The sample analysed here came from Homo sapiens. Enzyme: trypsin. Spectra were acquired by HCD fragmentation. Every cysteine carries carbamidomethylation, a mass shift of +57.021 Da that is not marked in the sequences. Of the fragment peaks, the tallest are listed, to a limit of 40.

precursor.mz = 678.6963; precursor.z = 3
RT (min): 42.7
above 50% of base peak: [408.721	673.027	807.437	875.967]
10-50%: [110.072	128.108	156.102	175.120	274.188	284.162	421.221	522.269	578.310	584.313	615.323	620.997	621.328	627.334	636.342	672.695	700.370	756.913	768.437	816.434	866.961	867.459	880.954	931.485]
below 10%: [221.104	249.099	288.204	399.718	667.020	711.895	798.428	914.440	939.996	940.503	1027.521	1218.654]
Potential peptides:
1) (ac)-LQHTLQQVLDQREEVR	near certain, 99%
Mods: acetylation on the N-terminus | Molecular formula: C86H144N28O29 | Calculated mass: 2033.0654 Da | Error: +0.8 ppm | Cleavages seen: 9 of 15 | Source protein: DNA fragmentation factor subunit alpha (DFFA, O00273) | Organism: Homo sapiens | Order not fixed by the main ion series: Q7-D10, Q11-E14
Annotated peaks: y13^2 807.437 | y14^2 875.967 | y6^2 408.721 | parent-NH3^3 673.027 | y12^2 756.913 | y2 274.188 | parent-H2O^3 672.695 | H immonium 110.072 | y14^3 584.313 | y11^2 700.370 | b3 421.221 | y1 175.120 | y14-NH3^2 867.459 | b4 522.269 | b14^2 880.954 | y14-H2O^2 866.961 | y6 816.434 | b1 156.102 | a1 128.108 | y10^2 636.342 | y15-NH3^2 931.485 | b2 284.162 | y10-H2O^2 627.334 | b10 1218.654 | y15^2 13C 940.503 | y8-NH3 1027.521 | y6-H2O 798.428 | y7-NH3 914.440 | y15^2 939.996 | y6-H2O^2 399.718